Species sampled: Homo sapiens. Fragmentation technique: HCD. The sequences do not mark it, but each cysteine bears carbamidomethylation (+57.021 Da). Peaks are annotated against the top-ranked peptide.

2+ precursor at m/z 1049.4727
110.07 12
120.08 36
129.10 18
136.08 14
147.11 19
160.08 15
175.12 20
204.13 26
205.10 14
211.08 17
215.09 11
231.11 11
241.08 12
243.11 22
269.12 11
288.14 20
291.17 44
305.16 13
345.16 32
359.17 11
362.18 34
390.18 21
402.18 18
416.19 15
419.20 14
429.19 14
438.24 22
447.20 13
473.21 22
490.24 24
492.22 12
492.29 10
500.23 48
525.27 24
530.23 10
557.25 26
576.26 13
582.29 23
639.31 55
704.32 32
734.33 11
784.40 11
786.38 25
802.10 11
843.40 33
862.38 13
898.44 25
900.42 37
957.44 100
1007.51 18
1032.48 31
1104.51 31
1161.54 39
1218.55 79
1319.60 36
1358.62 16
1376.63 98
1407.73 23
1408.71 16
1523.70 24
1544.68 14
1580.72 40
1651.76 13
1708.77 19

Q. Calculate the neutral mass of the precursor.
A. Mass (neutral) 2096.931 Da, computed as (m/z − 1.00728) × 2.

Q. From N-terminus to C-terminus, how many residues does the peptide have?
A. Residues: 25.

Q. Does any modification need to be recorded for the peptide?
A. No, none to report.

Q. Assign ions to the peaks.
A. y1 +K = 147.11, y2 +G = 204.13, y3 +S = 291.17, y4 +F = 438.24, y5 +S = 525.27, y6 +G = 582.29, y7 +G = 639.31, y8 +F = 786.38, y9 +G = 843.40, y10 +G = 900.42, y11 +G = 957.44, y12 +F = 1104.51, y13 +G = 1161.54, y14 +G = 1218.55, y15 +T = 1319.60, y16 +G = 1376.63, y17 +F = 1523.70, y18 +G = 1580.72, y19 +A = 1651.76, y20 +G = 1708.77, b4 = 243.11, b5 +F = 390.18, b6 +G = 447.20, y1-H2O = 129.10, y16-H2O = 1358.62, b6-H2O = 429.19, b7-H2O = 500.23, b8-H2O = 557.25, b9-H2O = 704.32, b11-H2O = 862.38, a5 = 362.18, a6 = 419.20, Imm-F = 120.08

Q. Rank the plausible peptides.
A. GAGGFGAGFGTGGFGGGFGGSFSGK
Assignment confidence: 0.99

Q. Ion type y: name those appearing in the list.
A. y1, y2, y3, y4, y5, y6, y7, y8, y9, y10, y11, y12, y13, y14, y15, y16, y17, y18, y19 and y20.

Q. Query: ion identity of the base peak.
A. Ion: y11. m/z: 957.44. Corresponds to the last 11 residues (GGGFGGSFSGK), charge 1+.

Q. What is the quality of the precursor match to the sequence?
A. We calculate m/z 1049.4743, so the error is -1.5 ppm.

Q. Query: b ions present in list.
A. b4, b5 and b6.